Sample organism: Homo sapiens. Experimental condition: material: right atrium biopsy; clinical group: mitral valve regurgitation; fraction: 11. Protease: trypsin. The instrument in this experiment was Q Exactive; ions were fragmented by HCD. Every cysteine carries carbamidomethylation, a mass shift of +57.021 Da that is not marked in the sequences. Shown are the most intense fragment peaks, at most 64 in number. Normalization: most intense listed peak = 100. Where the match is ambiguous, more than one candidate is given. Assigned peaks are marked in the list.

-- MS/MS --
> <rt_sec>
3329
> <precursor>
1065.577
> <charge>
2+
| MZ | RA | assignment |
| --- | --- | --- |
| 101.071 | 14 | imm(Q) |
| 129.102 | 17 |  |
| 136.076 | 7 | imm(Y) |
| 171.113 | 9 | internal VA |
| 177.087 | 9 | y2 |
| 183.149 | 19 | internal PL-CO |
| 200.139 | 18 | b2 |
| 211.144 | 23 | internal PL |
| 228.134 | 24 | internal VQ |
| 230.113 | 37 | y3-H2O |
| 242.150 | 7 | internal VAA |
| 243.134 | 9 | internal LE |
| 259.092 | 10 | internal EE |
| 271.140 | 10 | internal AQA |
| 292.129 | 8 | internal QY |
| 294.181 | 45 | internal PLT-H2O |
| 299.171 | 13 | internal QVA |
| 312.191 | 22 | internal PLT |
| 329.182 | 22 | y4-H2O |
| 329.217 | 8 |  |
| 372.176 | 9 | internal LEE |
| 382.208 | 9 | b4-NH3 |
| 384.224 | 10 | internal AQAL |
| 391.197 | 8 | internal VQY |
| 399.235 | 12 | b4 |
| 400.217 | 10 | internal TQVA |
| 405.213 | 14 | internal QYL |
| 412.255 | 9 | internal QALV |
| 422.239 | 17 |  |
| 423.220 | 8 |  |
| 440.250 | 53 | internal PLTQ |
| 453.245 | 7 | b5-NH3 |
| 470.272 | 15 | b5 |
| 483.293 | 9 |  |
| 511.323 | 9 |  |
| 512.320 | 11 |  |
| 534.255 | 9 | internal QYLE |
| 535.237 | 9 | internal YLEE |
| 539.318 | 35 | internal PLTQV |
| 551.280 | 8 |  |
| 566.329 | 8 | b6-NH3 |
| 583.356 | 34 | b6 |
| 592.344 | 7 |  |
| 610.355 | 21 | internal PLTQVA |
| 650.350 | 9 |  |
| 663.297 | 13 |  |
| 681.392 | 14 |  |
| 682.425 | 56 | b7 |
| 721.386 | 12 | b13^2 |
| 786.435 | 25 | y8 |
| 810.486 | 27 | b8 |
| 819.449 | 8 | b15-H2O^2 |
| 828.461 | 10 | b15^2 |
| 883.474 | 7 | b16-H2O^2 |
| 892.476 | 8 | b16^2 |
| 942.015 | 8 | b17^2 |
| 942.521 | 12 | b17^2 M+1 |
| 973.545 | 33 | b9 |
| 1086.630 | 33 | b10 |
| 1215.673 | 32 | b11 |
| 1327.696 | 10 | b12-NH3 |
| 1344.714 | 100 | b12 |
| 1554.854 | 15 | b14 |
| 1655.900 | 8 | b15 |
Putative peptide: AKAQALVQYLEEPLTQVAAS (very strong)
PTMs: none
Theoretical neutral mass: 2129.1368 Da
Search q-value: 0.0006
Species: Homo sapiens
Precursor neutral mass: 2129.139 Da
Residues whose order the peaks leave open: A1-K2, A3-Q4, A19-S20